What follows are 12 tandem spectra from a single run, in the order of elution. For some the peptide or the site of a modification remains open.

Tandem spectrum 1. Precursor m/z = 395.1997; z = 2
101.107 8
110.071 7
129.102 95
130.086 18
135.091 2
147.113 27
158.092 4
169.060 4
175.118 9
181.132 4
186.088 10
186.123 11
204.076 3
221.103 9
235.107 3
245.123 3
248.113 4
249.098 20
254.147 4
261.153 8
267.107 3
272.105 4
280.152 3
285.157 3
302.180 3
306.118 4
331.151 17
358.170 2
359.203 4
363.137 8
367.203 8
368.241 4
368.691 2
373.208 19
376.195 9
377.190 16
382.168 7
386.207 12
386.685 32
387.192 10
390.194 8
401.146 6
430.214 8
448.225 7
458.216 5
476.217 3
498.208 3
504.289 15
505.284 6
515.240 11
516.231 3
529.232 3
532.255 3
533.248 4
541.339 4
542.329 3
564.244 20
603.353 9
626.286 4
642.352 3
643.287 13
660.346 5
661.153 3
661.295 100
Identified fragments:
  147.11 y(1) +K
  261.15 y(3) +GG
  390.19 y(4) +E
  564.24 y(5) +C(+71.04)
  661.30 y(6) +P
  331.15 y(6) 2+
  643.29 b(6)
  129.10 y(1)-H2O
  130.09 y(1)-NH3
  186.12 y(2)-H2O
  101.11 a(1)
  386.69 precursor-NH3 2+
  401.15 int. PC(+71.04)E
What it could be:
  KPC(+71.04)EGGK | 90%
Modified residues: propionamide on C3 | Elemental formula: C32H56N10O11S | Monoisotopic mass: 788.3851 Da | Bonds covered: 5 of 6 | Precursor neutral mass: 788.385 Da | Residues whose order the peaks leave open: none

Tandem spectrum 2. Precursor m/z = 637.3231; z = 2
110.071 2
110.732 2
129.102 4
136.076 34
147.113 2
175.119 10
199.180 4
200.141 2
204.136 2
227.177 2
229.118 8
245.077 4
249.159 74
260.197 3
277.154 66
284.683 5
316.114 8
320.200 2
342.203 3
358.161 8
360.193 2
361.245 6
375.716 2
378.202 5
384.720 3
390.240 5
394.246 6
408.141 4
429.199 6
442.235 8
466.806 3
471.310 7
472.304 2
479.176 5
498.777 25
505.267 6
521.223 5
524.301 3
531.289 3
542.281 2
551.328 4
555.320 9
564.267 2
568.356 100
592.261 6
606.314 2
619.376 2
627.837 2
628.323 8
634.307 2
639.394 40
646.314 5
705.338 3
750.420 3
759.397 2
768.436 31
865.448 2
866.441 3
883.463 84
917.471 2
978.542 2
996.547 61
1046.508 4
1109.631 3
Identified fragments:
  175.12 y(1) +R
  531.29 y(5)
  646.31 y(6) +N(+0.98)
  759.40 y(7) +I
  917.47 y(9) +GT
  1046.51 y(10) +E
  628.32 b(6)
  200.14 a(2)
What it could be:
  QVEGTIN(+0.98)GIGER | 45%
  none of these | 55%
Precursor neutral mass: 1272.632 Da

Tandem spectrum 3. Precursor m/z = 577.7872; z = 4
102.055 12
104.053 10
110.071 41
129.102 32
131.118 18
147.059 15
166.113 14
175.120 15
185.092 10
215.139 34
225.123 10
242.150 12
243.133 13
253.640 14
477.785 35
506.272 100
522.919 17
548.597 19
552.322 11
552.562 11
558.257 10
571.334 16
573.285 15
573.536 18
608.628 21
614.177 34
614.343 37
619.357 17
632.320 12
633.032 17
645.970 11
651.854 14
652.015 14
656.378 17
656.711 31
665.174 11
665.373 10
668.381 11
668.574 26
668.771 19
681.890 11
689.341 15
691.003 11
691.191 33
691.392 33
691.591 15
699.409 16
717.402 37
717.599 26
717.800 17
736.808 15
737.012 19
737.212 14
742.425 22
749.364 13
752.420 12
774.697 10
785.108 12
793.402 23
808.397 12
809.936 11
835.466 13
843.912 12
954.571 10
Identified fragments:
  175.12 y(1) +R
  506.27 y(4) +PAY
  253.64 y(4) 2+
  619.36 y(5) +L
  793.40 y(6) +C(+71.04)
  632.32 y(10) 2+
  808.40 y(14) 2+
  843.91 y(15) 2+ +A
  608.63 y(16) 3+ +H
  689.34 y(18) 3+ +LE
  243.13 b(2) +EL
  225.12 b(2)-H2O
  749.36 b(14)-H2O 2+
  102.06 a(1)
  215.14 a(2)
  573.29 precursor-H2O 4+
  573.54 precursor-NH3 4+
  110.07 Imm-H
What it could be:
  ELLEHAASGHSVFHC(+71.04)LPAYR | 40%
  none of these | 60%
Precursor neutral mass: 2307.120 Da

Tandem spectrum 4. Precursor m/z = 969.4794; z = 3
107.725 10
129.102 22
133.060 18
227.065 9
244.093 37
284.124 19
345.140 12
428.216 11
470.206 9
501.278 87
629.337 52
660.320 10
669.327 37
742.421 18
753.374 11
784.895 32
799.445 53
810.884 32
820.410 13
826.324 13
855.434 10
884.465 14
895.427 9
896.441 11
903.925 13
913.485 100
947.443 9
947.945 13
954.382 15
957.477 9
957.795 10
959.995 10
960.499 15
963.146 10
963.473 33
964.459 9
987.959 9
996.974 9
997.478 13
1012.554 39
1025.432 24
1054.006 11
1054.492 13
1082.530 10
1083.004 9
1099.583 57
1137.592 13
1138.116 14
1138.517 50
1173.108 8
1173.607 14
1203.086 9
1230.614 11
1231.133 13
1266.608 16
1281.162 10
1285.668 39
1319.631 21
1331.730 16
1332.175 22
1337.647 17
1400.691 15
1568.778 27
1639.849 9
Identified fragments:
  501.28 y(5)
  629.34 y(6) +Q
  742.42 y(7) +I
  799.45 y(8) +G
  913.49 y(9) +N
  1012.55 y(10) +V
  1099.58 y(11) +S
  1285.67 y(12) +W
  1400.69 y(13) +D
  1568.78 y(15) +PA
  784.90 y(15) 2+
  820.41 y(16) 2+ +A
  884.47 y(17) 2+ +K
  1137.59 y(22) 2+
  1173.11 y(23) 2+ +A
  1230.61 y(24) 2+ +D
  1281.16 y(25) 2+ +T
  244.09 b(2) +DQ
  345.14 b(3) +T
  826.32 b(8)
  954.38 b(9) +Q
  1025.43 b(10) +A
  1138.52 b(11) +L
  1266.61 b(12) +K
  1337.65 b(13) +A
  669.33 b(13) 2+
  753.37 b(15) 2+ +PA
  810.88 b(16) 2+ +D
  903.93 b(17) 2+ +W
  947.44 b(18) 2+ +S
  996.97 b(19) 2+ +V
  1054.01 b(20) 2+ +N
  1203.09 b(23) 2+ +GIQ
  227.07 b(2)-NH3
  1319.63 b(13)-H2O
  660.32 b(13)-H2O 2+
  987.96 b(19)-H2O 2+
  963.15 precursor-H2O 3+
  963.47 precursor-NH3 3+
  284.12 int. PAD
  470.21 int. PADW
  947.95 b(18) 2+ M+1
  997.48 b(19) 2+ M+1
  1173.61 y(23) 2+ M+1
What it could be:
  DQTTDAGHQALKAPADWSVNGIQPAGTR with an M+1 precursor | 99%
Modified residues: none | Elemental formula: C123H193N39O43 | Monoisotopic mass: 2904.4114 Da | Bonds covered: 20 of 27 | Precursor neutral mass: 2905.416 Da (M+1 peak) | Residues whose order the peaks leave open: D1-Q2, G7-H8, P14-A15, P24-R28

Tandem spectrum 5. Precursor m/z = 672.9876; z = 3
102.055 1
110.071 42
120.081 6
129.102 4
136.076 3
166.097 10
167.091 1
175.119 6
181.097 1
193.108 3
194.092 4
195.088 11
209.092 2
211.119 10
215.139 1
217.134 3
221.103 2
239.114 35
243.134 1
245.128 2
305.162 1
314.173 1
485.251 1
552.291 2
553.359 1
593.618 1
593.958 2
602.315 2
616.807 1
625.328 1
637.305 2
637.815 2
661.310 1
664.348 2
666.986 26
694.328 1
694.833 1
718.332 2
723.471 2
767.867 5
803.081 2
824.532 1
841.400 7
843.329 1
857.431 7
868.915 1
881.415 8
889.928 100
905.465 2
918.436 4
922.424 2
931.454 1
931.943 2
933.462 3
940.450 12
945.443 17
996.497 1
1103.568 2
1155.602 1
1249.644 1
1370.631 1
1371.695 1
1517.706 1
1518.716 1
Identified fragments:
  175.12 y(1) +R
  485.25 y(3) +YF
  857.43 y(6) +PQF
  637.31 y(9) 2+ +N(-17.03)YR
  694.33 y(10) 2+ +N
  767.87 y(11) 2+ +F
  841.40 y(12) 2+ +F
  889.93 y(13) 2+ +P
  593.62 y(13) 3+
  940.45 y(14) 2+ +T
  239.11 b(2) +HT
  305.16 y(2)-NH3
  996.50 y(7)-NH3
  1370.63 y(10)-NH3
  1517.71 y(11)-NH3
  881.42 y(13)-NH3 2+
  931.94 y(14)-NH3 2+
  221.10 b(2)-H2O
  211.12 a(2)
  666.99 precursor-H2O 3+
  217.13 int. PF-CO
  245.13 int. PF
  110.07 Imm-H
  120.08 Imm-F
  136.08 Imm-Y
  593.96 y(13) 3+ M+1
  694.83 y(10) 2+ M+1
  1518.72 y(11)-NH3 M+1
What it could be:
  HTPFFNN(-17.03)YRPQFYFR | 65%
  HTPFFN(-17.03)NYRPQFYFR | 10%
  none of these | 25%
The site of the modification is ambiguous.
Precursor neutral mass: 2015.941 Da

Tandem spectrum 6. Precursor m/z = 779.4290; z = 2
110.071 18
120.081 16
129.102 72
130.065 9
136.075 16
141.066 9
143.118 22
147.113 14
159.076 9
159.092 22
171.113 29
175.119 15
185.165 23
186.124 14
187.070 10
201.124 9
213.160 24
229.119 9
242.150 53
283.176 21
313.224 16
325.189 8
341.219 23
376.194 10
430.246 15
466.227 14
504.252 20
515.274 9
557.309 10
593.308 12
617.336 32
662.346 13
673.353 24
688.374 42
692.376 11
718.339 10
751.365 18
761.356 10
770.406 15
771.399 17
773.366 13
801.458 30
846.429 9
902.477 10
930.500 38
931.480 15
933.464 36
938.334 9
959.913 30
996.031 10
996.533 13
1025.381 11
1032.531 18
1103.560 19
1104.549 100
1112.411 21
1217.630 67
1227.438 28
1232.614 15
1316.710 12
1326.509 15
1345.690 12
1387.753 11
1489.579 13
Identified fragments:
  175.12 y(1) +R
  376.19 y(3) +NS
  504.25 y(4) +Q
  617.34 y(5) +L
  688.37 y(6) +A
  801.46 y(7) +L
  930.50 y(8) +E
  1104.55 y(9) +C(+71.04)
  1217.63 y(10) +L
  1316.71 y(11) +V
  171.11 b(2) +AV
  242.15 b(3) +A
  341.22 b(4) +V
  143.12 a(2)
  313.22 a(4)
What it could be:
  AVAVLC(+71.04)ELALQNSR | 75%
  none of these | 25%
Precursor neutral mass: 1556.843 Da

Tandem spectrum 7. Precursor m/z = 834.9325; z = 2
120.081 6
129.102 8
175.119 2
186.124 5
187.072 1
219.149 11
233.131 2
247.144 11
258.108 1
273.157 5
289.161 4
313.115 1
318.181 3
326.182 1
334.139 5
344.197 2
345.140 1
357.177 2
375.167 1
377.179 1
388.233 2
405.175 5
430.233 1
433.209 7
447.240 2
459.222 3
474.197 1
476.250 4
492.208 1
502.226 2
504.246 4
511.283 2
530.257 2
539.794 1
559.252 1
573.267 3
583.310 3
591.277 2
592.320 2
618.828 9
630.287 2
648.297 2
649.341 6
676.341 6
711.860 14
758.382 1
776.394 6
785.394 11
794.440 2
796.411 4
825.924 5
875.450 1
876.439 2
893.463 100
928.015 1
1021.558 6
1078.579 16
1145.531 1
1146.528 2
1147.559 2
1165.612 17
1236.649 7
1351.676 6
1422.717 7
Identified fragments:
  175.12 y(1) +R
  289.16 y(3) +GG
  388.23 y(4) +V
  592.32 y(6) +GF
  649.34 y(7) +G
  796.41 y(8) +F
  893.46 y(9) +P
  447.24 y(9) 2+
  1021.56 y(10) +K
  511.28 y(10) 2+
  1078.58 y(11) +G
  539.79 y(11) 2+
  1165.61 y(12) +S
  583.31 y(12) 2+
  1236.65 y(13) +A
  618.83 y(13) 2+
  1351.68 y(14) +D
  676.34 y(14) 2+
  1422.72 y(15) +A
  711.86 y(15) 2+
  785.39 y(16) 2+ +F
  247.14 b(2) +VF
  318.18 b(3) +A
  433.21 b(4) +D
  504.25 b(5) +A
  591.28 b(6) +S
  648.30 b(7) +G
  776.39 b(8) +K
  876.44 y(9)-NH3
  573.27 b(6)-H2O
  630.29 b(7)-H2O
  758.38 b(8)-H2O
  219.15 a(2)
  476.25 a(5)
  825.92 precursor-H2O 2+
  186.12 int. GK
  187.07 int. AD
  258.11 int. ADA
  273.16 int. SGK
  334.14 int. FAD
  345.14 int. ADAS
  405.18 int. FADA
  120.08 Imm-F
What it could be:
  VFADASGKPFGGFVGGR | 99%
Modified residues: none | Elemental formula: C77H113N21O21 | Monoisotopic mass: 1667.8420 Da | Bonds covered: 14 of 16 | Precursor neutral mass: 1667.850 Da | Residues whose order the peaks leave open: G12-F13

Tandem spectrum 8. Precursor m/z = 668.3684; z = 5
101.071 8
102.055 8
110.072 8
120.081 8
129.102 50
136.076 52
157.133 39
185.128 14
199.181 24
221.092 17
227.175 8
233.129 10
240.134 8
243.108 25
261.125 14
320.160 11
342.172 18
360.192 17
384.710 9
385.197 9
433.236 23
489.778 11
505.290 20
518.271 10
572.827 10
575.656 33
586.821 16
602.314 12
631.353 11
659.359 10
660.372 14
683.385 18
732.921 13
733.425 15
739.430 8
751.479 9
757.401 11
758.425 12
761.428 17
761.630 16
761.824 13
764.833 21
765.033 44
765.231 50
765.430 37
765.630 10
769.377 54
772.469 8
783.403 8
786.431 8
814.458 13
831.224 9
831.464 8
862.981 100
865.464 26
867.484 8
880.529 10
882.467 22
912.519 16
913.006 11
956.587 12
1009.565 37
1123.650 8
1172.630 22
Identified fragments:
  769.38 y(7)
  385.20 y(7) 2+
  882.47 y(8) +L
  1123.65 y(10) +IK
  683.39 y(12) 2+ +IE
  732.92 y(13) 2+ +V
  814.46 y(14) 2+ +Y
  862.98 y(15) 2+ +P
  575.66 y(15) 3+
  912.52 y(16) 2+ +V
  227.18 b(2) +LI
  751.48 b(7)
  880.53 b(8) +E
  1009.57 b(9) +E
  505.29 b(9) 2+
  1172.63 b(10) +Y
  586.82 b(10) 2+
  757.40 b(13) 2+ +VNQ
  199.18 a(2)
  233.13 int. PY-CO
  243.11 int. NQ
  261.13 int. PY
  360.19 int. VPY
  101.07 Imm-Q
  102.06 Imm-E
  110.07 Imm-H
  136.08 Imm-Y
  733.43 y(13) 2+ M+1
What it could be:
  LIGRTPIEEYVNQVPYVIEIKLPGHATMR with an M+1 precursor | 85%
  none of these | 15%
Modified residues: none | Elemental formula: C152H246N40O42S | Monoisotopic mass: 3335.8064 Da | Bonds covered: 13 of 28 | Precursor neutral mass: 3336.806 Da (M+1 peak) | Residues whose order the peaks leave open: G3-I7, V11-Q13, I18-E19, I20-K21, P23-R29

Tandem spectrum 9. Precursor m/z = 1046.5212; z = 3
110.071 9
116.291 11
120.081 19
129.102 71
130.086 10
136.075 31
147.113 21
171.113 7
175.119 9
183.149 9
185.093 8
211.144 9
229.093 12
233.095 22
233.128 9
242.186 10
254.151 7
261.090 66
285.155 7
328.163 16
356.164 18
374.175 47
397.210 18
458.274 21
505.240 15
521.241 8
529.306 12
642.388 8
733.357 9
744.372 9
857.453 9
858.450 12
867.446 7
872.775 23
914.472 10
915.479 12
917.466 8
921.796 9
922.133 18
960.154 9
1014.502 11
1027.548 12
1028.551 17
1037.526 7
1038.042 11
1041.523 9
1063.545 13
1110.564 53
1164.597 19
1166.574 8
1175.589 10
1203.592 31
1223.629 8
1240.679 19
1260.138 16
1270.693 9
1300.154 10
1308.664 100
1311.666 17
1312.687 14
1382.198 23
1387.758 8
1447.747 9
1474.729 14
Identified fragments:
  175.12 y(1) +R
  458.27 y(4) +PVS
  529.31 y(5) +A
  642.39 y(6) +L
  1063.55 y(10)
  1164.60 y(11) +T
  1311.67 y(12) +F
  1474.73 y(13) +Y
  1110.56 y(20) 2+
  1203.59 y(22) 2+ +GE
  1260.14 y(23) 2+ +L
  1308.66 y(24) 2+ +P
  1382.20 y(25) 2+ +F
  921.80 y(25) 3+
  261.09 b(2) +EM
  374.18 b(3) +I
  521.24 b(4) +F
  1014.50 b(9)
  1166.57 b(21) 2+
  1300.15 y(24)-NH3 2+
  356.16 b(3)-H2O
  233.10 a(2)
  171.11 int. LG
  183.15 int. PL-CO
  211.14 int. PL
  397.21 int. PLGE
  120.08 Imm-F
  136.08 Imm-Y
  922.13 y(25) 3+ M+1
What it could be:
  EMIFPLGEPNTAYAKYFTGNSYLAPVSR with an M+1 precursor | 99%
Modified residues: none | Elemental formula: C145H214N34O42S | Monoisotopic mass: 3135.5376 Da | Bonds covered: 16 of 27 | Precursor neutral mass: 3136.542 Da (M+1 peak) | Residues whose order the peaks leave open: E1-M2, G7-E8, N10-K15, G19-S21, P25-S27

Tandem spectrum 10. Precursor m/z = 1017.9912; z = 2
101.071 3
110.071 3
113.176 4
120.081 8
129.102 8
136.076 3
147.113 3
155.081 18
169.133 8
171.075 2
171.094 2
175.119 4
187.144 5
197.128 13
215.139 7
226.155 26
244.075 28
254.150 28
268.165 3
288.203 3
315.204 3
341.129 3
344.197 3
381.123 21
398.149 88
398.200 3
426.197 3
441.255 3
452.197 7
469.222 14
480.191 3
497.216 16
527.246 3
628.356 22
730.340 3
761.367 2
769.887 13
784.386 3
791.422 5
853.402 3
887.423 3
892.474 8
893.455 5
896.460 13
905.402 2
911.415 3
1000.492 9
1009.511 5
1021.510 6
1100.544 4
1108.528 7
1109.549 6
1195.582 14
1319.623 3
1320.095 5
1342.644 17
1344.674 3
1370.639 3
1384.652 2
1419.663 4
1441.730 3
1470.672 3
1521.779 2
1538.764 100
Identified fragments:
  175.12 y(1) +R
  288.20 y(2) +L
  628.36 y(5) +PGW
  791.42 y(6) +Y
  892.47 y(7) +T
  1021.51 y(8) +E
  1108.53 y(9) +S
  1195.58 y(10) +S
  1342.64 y(11) +F
  1441.73 y(12) +V
  1538.76 y(13) +P
  769.89 y(13) 2+
  896.46 y(16) 2+ +PGV
  244.08 b(2) +(+26.02)-CN
  341.13 b(3) +P
  398.15 b(4) +G
  497.22 b(5) +V
  761.37 y(13)-NH3 2+
  381.12 b(4)-NH3
  480.19 b(5)-NH3
  469.22 a(5)
  155.08 int. PG
  169.13 int. VP-CO
  197.13 int. VP
  254.15 int. PGV
  344.20 int. PVF
  120.08 Imm-F
  136.08 Imm-Y
What it could be:
  (+26.02)-CNPGVPVFSSETYPGWLR | 85%
  none of these | 15%
Modified residues: an acetaldehyde adduct on the N-terminus | Monoisotopic mass: 2033.9669 Da | Bonds covered: 14 of 17 | Precursor neutral mass: 2033.968 Da | Residues whose order the peaks leave open: C1-N2, P14-W16

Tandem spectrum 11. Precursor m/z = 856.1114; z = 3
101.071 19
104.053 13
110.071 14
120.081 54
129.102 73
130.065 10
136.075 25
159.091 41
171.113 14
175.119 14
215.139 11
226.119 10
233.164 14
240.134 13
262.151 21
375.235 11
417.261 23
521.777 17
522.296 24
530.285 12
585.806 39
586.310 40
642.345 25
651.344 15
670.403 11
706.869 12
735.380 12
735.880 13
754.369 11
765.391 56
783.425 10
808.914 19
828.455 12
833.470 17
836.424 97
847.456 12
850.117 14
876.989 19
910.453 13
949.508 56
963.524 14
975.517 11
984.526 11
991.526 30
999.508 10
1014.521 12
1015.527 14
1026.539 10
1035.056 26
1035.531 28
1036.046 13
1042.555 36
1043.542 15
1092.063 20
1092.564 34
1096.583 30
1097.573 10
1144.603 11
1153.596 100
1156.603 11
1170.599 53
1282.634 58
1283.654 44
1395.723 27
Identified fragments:
  175.12 y(1) +R
  262.15 y(2) +S
  375.24 y(3) +I
  651.34 y(5) +EF
  765.39 y(6) +N
  836.42 y(7) +A
  949.51 y(8) +L
  1096.58 y(9) +F
  1153.60 y(10) +G
  1282.63 y(11) +E
  1395.72 y(12) +I
  417.26 b(3) +FIR
  670.40 b(6) +PGV
  1042.56 b(9) +GEW
  521.78 b(9) 2+
  1170.60 b(10) +Q
  585.81 b(10) 2+
  642.35 b(11) 2+ +I
  706.87 b(12) 2+ +E
  735.38 b(13) 2+ +G
  808.91 b(14) 2+ +F
  233.16 a(2)
  101.07 Imm-Q
  120.08 Imm-F
  159.09 Imm-W
  586.31 b(10) 2+ M+1
  735.88 b(13) 2+ M+1
What it could be:
  FIRPGVGEWQIEGFLANEFISR with an M+1 precursor | 99%
Modified residues: none | Elemental formula: C120H177N31O32 | Monoisotopic mass: 2564.3176 Da | Bonds covered: 14 of 21 | Precursor neutral mass: 2565.312 Da (M+1 peak) | Residues whose order the peaks leave open: F1-R3, P4-V6, G7-W9, E18-F19

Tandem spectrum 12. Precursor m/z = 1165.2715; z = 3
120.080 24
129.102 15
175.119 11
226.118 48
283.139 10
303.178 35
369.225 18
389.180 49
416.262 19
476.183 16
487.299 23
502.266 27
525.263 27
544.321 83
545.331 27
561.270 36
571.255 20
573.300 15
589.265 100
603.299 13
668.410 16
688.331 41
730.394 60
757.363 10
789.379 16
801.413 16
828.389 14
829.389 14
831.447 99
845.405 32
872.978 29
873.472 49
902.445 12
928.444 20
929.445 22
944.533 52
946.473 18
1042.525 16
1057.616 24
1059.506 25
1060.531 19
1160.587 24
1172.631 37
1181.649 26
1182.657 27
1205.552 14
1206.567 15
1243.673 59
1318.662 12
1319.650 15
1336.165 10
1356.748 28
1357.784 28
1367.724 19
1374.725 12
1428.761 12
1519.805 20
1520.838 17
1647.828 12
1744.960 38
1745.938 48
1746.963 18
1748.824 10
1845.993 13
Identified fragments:
  175.12 y(1) +R
  303.18 y(3) +GA
  416.26 y(4) +I
  487.30 y(5) +A
  544.32 y(6) +G
  730.39 y(7) +W
  831.45 y(8) +T
  944.53 y(9) +I
  1057.62 y(10) +L
  1172.63 y(11) +D
  1243.67 y(12) +A
  1356.75 y(13) +I
  1519.81 y(14) +Y
  1744.96 y(16) +PQ
  872.98 y(16) 2+
  1845.99 y(17) +T
  589.27 b(6)
  757.36 b(8) +PA
  828.39 b(9) +A
  929.45 b(10) +T
  1205.55 b(12) +EF
  1748.82 b(17)
  571.26 b(6)-H2O
  561.27 a(6)
  226.12 int. PQ
  389.18 int. PQY
  502.27 int. PQYI
  573.30 int. PQYIA
  688.33 int. PQYIAD
  120.08 Imm-F
  829.39 b(9) M+1
  873.47 y(16) 2+ M+1
What it could be:
  LGDM(+15.99)GVPAATEFLDTITPQYIADLITWGAIGAR with an M+1 precursor | 98%
Modified residues: oxidation on M4 | Elemental formula: C158H246N38O49S | Monoisotopic mass: 3491.7647 Da | Bonds covered: 20 of 32 | Precursor neutral mass: 3492.793 Da (M+1 peak) | Residues whose order the peaks leave open: L1-V6, P7-A8, E11-F12, L13-I16, P18-Q19, G31-A32

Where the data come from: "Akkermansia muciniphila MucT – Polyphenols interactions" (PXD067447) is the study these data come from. The sample was sourced from Akkermansia muciniphila ATCC BAA-835. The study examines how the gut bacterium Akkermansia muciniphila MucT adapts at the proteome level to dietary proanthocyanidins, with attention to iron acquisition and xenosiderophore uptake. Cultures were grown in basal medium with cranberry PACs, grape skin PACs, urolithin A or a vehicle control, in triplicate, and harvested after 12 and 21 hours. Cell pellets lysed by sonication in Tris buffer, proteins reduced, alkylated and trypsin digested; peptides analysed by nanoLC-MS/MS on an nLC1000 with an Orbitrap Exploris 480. Sample conditions: strain: MucT (ATCC BAA-835); material: cells; medium: basal medium; treatment: vehicle control; time: 12 h. Proteolysis: trypsin. Tandem mass spectra were obtained on Orbitrap Exploris 480 by means of HCD fragmentation.